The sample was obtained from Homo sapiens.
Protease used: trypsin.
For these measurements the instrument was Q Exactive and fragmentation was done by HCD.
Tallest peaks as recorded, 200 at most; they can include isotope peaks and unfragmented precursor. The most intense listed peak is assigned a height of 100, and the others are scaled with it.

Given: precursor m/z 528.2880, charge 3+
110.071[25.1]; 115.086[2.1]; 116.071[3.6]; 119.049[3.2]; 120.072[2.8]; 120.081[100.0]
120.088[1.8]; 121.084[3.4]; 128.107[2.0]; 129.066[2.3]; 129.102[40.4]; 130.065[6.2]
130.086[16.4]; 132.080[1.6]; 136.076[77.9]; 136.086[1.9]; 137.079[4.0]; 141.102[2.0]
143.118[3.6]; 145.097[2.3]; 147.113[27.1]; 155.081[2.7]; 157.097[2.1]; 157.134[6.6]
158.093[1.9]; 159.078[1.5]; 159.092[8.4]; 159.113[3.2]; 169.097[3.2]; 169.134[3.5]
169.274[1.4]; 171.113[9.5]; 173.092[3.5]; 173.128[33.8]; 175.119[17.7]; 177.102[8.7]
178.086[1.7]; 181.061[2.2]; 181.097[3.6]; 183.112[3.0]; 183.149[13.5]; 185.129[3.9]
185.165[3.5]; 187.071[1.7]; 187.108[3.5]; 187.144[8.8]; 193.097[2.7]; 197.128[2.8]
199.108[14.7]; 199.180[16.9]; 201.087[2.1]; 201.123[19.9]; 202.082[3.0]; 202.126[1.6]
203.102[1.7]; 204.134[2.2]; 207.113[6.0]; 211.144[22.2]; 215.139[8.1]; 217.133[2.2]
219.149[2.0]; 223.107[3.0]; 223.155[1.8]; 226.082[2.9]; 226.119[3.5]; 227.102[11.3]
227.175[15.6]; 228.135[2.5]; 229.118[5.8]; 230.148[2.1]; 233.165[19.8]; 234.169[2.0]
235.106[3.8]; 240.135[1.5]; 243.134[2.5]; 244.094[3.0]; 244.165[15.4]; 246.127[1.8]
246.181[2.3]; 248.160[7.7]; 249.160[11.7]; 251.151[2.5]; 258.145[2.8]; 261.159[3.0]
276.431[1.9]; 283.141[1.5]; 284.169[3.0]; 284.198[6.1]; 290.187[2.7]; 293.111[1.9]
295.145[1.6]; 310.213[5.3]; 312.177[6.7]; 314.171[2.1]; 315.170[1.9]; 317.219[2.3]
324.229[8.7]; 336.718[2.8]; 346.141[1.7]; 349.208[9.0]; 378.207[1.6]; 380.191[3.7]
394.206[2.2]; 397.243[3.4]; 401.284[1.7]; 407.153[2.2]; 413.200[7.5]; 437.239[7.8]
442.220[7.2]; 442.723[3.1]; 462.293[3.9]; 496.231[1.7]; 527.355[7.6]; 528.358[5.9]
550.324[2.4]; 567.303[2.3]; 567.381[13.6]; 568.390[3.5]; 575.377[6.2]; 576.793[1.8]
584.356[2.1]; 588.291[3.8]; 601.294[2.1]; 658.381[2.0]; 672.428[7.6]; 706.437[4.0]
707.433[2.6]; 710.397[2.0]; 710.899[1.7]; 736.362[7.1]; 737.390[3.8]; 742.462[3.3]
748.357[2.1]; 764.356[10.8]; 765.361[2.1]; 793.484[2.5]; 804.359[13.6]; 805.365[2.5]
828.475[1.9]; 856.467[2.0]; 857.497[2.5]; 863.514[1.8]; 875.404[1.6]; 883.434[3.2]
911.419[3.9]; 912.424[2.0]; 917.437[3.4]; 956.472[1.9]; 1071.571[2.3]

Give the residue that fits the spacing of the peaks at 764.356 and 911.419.
With a residue mass of 147.068, phenylalanine (F) matches the gap of 147.063.

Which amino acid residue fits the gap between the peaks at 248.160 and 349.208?
Gap: 101.048 | Match: threonine (T) | Residue mass: 101.048

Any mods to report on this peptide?
No modifications to list.

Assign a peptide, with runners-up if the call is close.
{"YSLRDEFPLLTTK": 0.99}

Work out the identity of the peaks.
120.081 F immonium | 136.076 Y immonium | 129.102 y(1)-18 | 147.113 y(1) | 130.086 y(1)-17 | 764.356 b(6) | 349.208 y(3) | 324.229 int(PLL) | 248.160 y(2) | 672.428 y(6) | 736.362 a(6) | 575.377 y(5) | 137.079 Y immonium+i | 462.293 y(4) | 911.419 b(7) | 116.071 y(2)-17(2+) | 121.084 F immonium+i | 883.434 a(7) | 223.107 a(2) | 336.718 y(6)(2+) | 765.361 b(6)+i | 230.148 y(2)-18 | 710.397 y(12)(2+) | 912.424 b(7)+i | 710.899 y(12)(2+)+i | 496.231 b(8)-17(2+)

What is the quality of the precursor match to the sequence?
The error is +1.2 ppm, given a calculated m/z of 528.2874.

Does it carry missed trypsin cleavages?
The enzyme failed to cut after R4, giving a count of 1.